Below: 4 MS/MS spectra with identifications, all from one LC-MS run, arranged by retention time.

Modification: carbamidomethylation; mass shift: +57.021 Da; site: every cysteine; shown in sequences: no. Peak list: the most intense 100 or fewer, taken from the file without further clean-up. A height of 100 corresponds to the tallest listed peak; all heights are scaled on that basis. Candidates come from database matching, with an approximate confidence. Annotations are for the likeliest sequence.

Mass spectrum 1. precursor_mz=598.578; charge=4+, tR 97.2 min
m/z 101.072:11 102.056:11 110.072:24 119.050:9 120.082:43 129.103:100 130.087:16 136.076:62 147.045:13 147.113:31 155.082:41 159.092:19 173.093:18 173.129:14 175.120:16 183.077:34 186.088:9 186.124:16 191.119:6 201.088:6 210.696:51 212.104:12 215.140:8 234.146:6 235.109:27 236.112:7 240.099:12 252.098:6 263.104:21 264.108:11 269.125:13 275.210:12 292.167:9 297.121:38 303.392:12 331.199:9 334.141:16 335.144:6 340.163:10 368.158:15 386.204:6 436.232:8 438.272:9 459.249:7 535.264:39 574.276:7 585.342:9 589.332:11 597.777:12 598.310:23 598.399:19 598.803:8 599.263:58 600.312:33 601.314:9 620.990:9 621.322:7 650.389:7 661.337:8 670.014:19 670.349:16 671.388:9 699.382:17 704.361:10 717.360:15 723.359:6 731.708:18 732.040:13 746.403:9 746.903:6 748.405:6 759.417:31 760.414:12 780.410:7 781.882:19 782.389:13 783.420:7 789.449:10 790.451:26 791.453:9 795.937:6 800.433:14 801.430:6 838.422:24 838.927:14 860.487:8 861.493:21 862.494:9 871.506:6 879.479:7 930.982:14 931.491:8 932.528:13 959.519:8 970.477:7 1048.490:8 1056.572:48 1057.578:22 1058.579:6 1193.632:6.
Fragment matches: 175.120 y1 +R; 589.332 y5; 704.361 y6 +D; 959.519 y9 +GVV; 1056.572 y10 +P; 1193.632 y11 +H; 746.403 y14^2+ +NAL; 795.937 y15^2+ +V; 600.312 b6; 699.382 b7 +V; 800.433 b8 +T; 191.119 b3-H2O^2+; 671.388 a7; 102.056 imm E; 110.072 imm H; 601.314 b6 iso1; 746.903 y14^2+ iso1; 801.430 b8 iso1; 1057.578 y10 iso1; 1058.579 y10 iso2
Suggested sequence: RLEGSGVTVNALHPGVVDTELAR selected as M+1, 99%

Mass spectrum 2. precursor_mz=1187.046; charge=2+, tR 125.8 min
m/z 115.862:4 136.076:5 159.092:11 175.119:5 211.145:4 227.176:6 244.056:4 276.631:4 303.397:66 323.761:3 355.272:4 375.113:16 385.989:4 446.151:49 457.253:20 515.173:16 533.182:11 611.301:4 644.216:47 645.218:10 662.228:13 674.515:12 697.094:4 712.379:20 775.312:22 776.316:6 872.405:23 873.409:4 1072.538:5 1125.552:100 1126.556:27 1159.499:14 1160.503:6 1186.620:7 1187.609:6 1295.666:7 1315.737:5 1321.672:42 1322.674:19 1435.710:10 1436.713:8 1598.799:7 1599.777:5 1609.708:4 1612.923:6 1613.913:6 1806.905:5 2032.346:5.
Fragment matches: 175.119 y1 +R; 457.253 y4 +PAN; 712.379 y7 +PSA; 872.405 y8 +C; 1125.552 y11 +PGV; 1321.672 y13 +PV; 1435.710 y14 +N; 1598.799 y15 +Y; 375.113 b2 +[+27.9949]-CW; 446.151 b3 +A; 533.182 b4 +S; 662.228 b5 +E; 775.312 b6 +I; 515.173 b4-H2O; 644.216 b5-H2O; 136.076 imm Y; 159.092 imm W; 645.218 b5-H2O iso1; 776.316 b6 iso1; 873.409 y8 iso1; 1126.556 y11 iso1; 1322.674 y13 iso1; 1436.713 y14 iso1
Suggested sequence: [+27.9949]-CWASEIYNPVPGVCPSAPANR, 90%

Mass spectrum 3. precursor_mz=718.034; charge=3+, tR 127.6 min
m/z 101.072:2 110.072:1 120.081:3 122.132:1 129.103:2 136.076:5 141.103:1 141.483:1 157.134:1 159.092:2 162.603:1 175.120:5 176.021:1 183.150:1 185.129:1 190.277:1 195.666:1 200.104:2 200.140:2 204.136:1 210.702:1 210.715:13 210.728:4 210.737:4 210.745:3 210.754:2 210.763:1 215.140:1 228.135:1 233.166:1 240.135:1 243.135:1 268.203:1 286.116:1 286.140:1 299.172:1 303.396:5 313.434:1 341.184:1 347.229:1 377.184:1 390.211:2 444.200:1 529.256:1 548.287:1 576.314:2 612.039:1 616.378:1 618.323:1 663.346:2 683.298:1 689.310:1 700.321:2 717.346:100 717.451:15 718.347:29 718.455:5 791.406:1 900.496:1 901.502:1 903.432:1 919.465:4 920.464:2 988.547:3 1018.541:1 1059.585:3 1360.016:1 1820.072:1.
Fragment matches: 175.120 y1 +R; 390.211 y3 +TN; 576.314 y5 +SV; 663.346 y6 +S; 791.406 y7 +Q; 919.465 y8 +Q; 1018.541 y9 +V; 200.104 b2 +AQ; 299.172 b3 +V; 286.140 int(VGE); 377.184 int(NYV); 101.072 imm Q; 136.076 imm Y; 159.092 imm W; 920.464 y8 iso1
Suggested sequence: AQVGEWLANYVQQSSVTNR selected as M+2, 98%

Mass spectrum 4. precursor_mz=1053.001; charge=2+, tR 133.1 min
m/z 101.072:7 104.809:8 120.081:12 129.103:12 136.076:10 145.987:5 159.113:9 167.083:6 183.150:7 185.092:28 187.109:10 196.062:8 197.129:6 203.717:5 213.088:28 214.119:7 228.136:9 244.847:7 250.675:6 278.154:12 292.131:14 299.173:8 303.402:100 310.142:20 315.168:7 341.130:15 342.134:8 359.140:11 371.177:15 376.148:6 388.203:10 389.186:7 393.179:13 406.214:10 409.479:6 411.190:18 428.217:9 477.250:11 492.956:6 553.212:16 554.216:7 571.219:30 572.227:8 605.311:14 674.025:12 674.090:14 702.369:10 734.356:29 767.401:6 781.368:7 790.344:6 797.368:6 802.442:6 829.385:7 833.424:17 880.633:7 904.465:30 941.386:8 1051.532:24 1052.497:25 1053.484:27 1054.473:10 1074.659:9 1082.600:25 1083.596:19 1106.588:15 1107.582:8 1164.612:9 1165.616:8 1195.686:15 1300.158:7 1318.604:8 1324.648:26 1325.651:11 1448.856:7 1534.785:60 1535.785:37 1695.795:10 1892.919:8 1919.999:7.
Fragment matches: 278.154 y2 +MK; 406.214 y3 +Q; 477.250 y4 +A; 605.311 y5 +Q; 734.356 y6 +E; 833.424 y7 +V; 904.465 y8 +A; 1164.612 y10 +LF; 1324.648 y11 +C; 1534.785 y13 +PL; 1892.919 y16 +PTC; 213.088 b2 +DP; 310.142 b3 +P; 411.190 b4 +T; 571.219 b5 +C; 941.386 b8 +PLC; 129.103 y1-H2O; 388.203 y3-H2O; 389.186 y3-NH3; 292.131 b3-H2O; 393.179 b4-H2O; 553.212 b5-H2O; 185.092 a2; 341.130 int(PTC-H2O); 359.140 int(PTC); 371.177 int(CPL); 428.217 int(AVEQ); 702.369 int(PLCLFA); 101.072 imm Q; 120.081 imm F; 554.216 b5-H2O iso1; 572.227 b5 iso1; 1165.616 y10 iso1; 1325.651 y11 iso1; 1535.785 y13 iso1
Suggested sequence: DPPTCPLCLFAVEQAQMK, 99%

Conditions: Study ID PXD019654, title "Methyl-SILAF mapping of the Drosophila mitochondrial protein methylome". Species sampled: Drosophila melanogaster. Larvae grown on holidic food with light or isotope-labelled serine; total larval proteins reduced, alkylated, trypsin-digested, desalted on C18; LC-MS/MS on Q Exactive HF. The digestion used trypsin. Dissociation method: HCD.